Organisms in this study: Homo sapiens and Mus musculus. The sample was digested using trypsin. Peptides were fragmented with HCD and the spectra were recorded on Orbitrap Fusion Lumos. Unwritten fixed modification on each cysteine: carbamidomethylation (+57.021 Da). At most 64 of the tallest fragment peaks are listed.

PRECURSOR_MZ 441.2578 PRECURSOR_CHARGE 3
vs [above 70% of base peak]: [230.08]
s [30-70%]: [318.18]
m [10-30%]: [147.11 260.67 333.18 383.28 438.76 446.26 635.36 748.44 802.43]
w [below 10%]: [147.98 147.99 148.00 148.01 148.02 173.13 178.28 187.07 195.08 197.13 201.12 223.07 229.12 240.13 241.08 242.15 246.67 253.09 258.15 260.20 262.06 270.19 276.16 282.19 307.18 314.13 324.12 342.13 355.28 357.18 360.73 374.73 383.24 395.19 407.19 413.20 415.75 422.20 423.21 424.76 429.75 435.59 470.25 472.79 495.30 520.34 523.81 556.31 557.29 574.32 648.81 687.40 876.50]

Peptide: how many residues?
Residues: 11.

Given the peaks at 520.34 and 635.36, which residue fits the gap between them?
The gap is 115.02, which matches aspartate (D), residue mass 115.03.

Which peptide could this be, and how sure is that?
RLLHDLQIGEK [99%]

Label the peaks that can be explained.
y1 at 147.11, y2 at 276.16, y3 at 333.18, y4 at 446.26, y5 at 574.32, y6 at 687.40, y7 at 802.43, y8++ at 470.25, b2 at 270.19, b3 at 383.28, b4 at 520.34, b4++ at 260.67, b5 at 635.36, b5++ at 318.18, b6 at 748.44, b6++ at 374.73, b7 at 876.50, b7++ at 438.76, b8++ at 495.30, b9++ at 523.81, y2-H2O at 258.15, y5-H2O at 556.31, y5-NH3 at 557.29, b7-H2O++ at 429.75, a3 at 355.28, precursor-NH3+++ at 435.59, int GE at 187.07, int DL-CO at 201.12, int DL at 229.12, int LQ at 242.15, int HD at 253.09, int DLQ at 357.18